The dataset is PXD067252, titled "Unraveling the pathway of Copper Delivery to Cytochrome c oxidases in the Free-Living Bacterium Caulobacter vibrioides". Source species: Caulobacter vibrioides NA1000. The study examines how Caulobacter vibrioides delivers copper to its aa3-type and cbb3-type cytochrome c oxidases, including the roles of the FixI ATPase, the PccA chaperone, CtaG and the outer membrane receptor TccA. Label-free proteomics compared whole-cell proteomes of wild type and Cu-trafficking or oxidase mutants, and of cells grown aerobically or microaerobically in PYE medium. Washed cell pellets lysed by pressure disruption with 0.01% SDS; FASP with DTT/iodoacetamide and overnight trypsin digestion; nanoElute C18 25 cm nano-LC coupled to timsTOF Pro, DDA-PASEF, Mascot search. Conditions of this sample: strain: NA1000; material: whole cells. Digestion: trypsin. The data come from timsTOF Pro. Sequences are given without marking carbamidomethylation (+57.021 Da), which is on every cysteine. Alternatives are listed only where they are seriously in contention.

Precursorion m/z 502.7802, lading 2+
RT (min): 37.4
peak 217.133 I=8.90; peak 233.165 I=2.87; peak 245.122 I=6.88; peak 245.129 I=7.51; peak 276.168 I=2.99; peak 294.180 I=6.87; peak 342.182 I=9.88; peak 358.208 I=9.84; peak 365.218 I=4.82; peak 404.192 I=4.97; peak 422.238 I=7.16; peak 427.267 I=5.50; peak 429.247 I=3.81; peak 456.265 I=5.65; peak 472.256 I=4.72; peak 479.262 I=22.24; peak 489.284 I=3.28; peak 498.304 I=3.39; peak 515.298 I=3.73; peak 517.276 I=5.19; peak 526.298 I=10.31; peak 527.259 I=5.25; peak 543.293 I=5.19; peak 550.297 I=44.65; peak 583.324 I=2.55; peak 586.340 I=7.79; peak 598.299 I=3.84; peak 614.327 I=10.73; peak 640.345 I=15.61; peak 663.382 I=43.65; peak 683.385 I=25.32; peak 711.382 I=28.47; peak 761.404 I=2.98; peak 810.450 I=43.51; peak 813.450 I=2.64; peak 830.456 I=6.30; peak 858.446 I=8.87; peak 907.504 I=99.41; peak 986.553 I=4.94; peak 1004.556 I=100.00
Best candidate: PPFIAGGAFK (0.99)
Molecular formula: C50H73N11O11 | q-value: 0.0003 | Protein: Peptidase, M16 family (CCNA_02721, A0A0H3CCX1) | Location: 367-376 | Taxon: Caulobacter vibrioides | Specificity: one end was not made by the enzyme
Labelled peaks: 217.133 is int. PF-CO | 245.129 is int. PF | 276.168 is y2-H2O+ | 294.180 is y2+ | 342.182 is b3+ | 365.218 is y3+ | 422.238 is y4+ | 429.247 is int. PFIA | 479.262 is y5+ | 498.304 is a5+ | 526.298 is b5+ | 543.293 is int. PFIAGG | 550.297 is y6+ | 583.324 is b6+ | 640.345 is b7+ | 663.382 is y7+ | 683.385 is a8+ | 711.382 is b8+ | 810.450 is y8+ | 830.456 is a9+ | 858.446 is b9+ | 907.504 is y9+ | 1004.556 is precursor+